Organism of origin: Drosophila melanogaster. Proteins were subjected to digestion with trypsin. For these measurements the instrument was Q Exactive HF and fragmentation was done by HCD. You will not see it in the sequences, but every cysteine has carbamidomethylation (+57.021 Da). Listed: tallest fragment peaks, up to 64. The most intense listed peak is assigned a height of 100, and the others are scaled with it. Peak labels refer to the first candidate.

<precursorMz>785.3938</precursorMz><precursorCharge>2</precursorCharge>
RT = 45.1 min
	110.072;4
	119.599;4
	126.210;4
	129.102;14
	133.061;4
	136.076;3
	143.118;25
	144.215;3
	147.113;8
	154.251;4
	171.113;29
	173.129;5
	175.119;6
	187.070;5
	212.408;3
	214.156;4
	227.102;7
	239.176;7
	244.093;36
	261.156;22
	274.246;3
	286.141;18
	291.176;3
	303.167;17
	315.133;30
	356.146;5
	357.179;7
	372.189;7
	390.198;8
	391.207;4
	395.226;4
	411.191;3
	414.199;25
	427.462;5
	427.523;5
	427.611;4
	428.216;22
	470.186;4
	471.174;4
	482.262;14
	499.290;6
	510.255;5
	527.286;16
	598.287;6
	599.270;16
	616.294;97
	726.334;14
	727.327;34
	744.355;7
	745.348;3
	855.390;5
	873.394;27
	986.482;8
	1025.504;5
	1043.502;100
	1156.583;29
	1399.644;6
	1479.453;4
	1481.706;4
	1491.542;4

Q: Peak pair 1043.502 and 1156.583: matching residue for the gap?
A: That is a gap of 113.081, so it matches leucine or isoleucine (L/I) (residue mass 113.084).

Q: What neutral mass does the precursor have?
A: Mass (neutral) 1568.773 Da, computed as (m/z − 1.00728) × 2.

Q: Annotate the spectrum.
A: [(1043.502, "y_9"), (616.294, "y_5"), (244.093, "int DQ"), (727.327, "y_6-17"), (315.133, "int ADQ"), (1156.583, "y_10"), (171.113, "b_2"), (873.394, "y_7"), (143.118, "a_2"), (414.199, "b_4"), (428.216, "int ADQL"), (261.156, "y_2"), (286.141, "b_3"), (527.286, "b_5"), (599.270, "y_5-17"), (726.334, "y_6-18"), (129.102, "y_1-18"), (390.198, "y_3"), (986.482, "y_8"), (147.113, "y_1"), (744.355, "y_6"), (372.189, "y_3-18"), (227.102, "int PE"), (357.179, "int DQL"), (598.287, "y_5-18"), (499.290, "a_5"), (356.146, "int PEE"), (855.390, "y_7-18"), (187.070, "int AD"), (510.255, "b_5-17"), (470.186, "int PEEN")]

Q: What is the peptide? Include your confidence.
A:
  VADQLGLEQPEENK: 0.99

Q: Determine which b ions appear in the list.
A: b2, b3, b4 and b5.

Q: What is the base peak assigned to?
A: What appears at m/z 1043.502 is y_9, namely the last 9 residues (GLEQPEENK), charge 1+.

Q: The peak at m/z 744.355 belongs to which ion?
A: m/z 744.355 is identified as y_6, representing the last 6 residues (QPEENK), charge 1+.

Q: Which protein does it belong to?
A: LD43650p (Mtch, Q9V3Y4), residues 104 to 117.